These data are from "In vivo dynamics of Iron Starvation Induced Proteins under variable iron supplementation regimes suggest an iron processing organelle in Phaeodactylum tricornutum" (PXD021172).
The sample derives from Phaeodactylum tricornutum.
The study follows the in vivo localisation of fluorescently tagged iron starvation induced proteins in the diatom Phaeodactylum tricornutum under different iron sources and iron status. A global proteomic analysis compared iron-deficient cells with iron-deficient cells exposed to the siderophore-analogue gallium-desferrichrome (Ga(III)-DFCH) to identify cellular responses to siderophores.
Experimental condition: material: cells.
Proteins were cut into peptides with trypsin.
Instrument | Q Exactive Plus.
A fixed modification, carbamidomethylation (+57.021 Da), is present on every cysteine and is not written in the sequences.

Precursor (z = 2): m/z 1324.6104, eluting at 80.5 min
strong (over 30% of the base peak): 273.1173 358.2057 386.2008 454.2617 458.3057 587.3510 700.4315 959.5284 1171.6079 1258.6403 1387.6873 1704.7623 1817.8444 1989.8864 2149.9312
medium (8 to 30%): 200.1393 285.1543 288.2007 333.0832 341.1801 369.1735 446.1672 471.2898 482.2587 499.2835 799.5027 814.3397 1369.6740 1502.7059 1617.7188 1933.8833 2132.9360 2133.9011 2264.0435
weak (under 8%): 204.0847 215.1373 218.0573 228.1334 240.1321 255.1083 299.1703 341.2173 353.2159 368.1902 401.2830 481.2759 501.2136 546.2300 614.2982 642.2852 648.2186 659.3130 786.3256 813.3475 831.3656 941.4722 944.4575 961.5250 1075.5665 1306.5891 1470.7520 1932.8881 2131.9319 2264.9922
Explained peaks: 200.1393 (int NL-CO); 218.0573 (int CG); 228.1334 (int NL); 255.1083 (b3-H2O); 273.1173 (b3); 285.1543 (int GNL); 288.2007 (y2); 333.0832 (int CGD); 341.2173 (int NLI); 358.2057 (a4); 368.1902 (b4-H2O); 369.1735 (b4-NH3); 386.2008 (b4); 401.2830 (y3); 446.1672 (int ICGD); 458.3057 (y4); 471.2898 (a5); 481.2759 (b5-H2O); 482.2587 (b5-NH3); 499.2835 (b5); 587.3510 (y5); 642.2852 (b6-NH3); 659.3130 (b6); 700.4315 (y6); 799.5027 (y7); 813.3475 (b8-H2O); 814.3397 (b8-NH3); 831.3656 (b8); 959.5284 (y8); 1171.6079 (y10); 1258.6403 (y11); 1369.6740 (y12-H2O); 1387.6873 (y12); 1502.7059 (y13); 1617.7188 (y14); 1704.7623 (y15); 1817.8444 (y16); 1932.8881 (y17); 1933.8833 (y17 13C); 1989.8864 (y18); 2131.9319 (y19-H2O); 2149.9312 (y19)
Top hit: TGNLICGDLSDDESPDCVLEGILR, 0.99
Modified residues: only the fixed ones | Calculated mass: 2647.2105 Da | Error: -1.6 ppm | Explained intensity: 86% | Bond coverage: 19 of 23 | Protein: Iron starvation induced protein (ISIP3, B7G4H8) | Location: 304-327 | Species: Phaeodactylum tricornutum | Precursor neutral mass: 2647.206 Da